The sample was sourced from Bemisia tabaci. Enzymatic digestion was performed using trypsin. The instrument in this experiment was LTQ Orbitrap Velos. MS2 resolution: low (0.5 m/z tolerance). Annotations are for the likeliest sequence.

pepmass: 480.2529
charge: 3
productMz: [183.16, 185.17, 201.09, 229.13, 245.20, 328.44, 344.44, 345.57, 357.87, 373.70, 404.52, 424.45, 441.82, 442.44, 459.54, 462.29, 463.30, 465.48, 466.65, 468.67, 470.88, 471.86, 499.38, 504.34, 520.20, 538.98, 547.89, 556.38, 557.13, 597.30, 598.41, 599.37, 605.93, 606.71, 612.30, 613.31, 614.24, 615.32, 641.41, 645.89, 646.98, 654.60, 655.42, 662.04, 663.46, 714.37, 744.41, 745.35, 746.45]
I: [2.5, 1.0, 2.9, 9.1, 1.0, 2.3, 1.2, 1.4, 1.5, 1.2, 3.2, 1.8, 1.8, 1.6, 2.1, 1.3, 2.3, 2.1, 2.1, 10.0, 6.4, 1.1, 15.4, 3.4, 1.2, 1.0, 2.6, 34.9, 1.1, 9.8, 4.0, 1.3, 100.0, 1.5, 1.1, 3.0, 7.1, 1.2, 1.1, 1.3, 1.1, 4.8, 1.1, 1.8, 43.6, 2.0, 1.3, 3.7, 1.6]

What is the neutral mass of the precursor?
Using (m/z − 1.00728) × 3, the mass is 1437.737 Da.

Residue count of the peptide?
It has 13 residues.

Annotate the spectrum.
y(4) at 504.34; y(8) 2+ at 470.88; y(10) 2+ +NG at 556.38; y(11) 2+ +V at 605.93; y(12) 2+ +D at 663.46; b(2) +ID at 229.13; b(6) at 613.31; b(9) 2+ +NAH at 468.67; a(2) at 201.09; y(9) 2+ or b(5) at 499.38; y(11)-NH3 2+ or y(11)-H2O 2+ at 597.30

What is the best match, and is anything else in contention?
- IDVNGNNAHPLFK (prob. 99%)

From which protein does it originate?
Glutathione peroxidase (BEMITA_LOCUS8118, A0A9P0AE20), residues 150 to 162.

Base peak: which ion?
m/z 605.93: y(11) 2+, the last 11 residues (VNGNNAHPLFK), charge 2+.

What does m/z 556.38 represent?
Peak at m/z 556.38, assigned y(10) 2+: the last 10 residues (NGNNAHPLFK), charge 2+.

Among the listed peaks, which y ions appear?
y4, y8, y10, y11 and y12.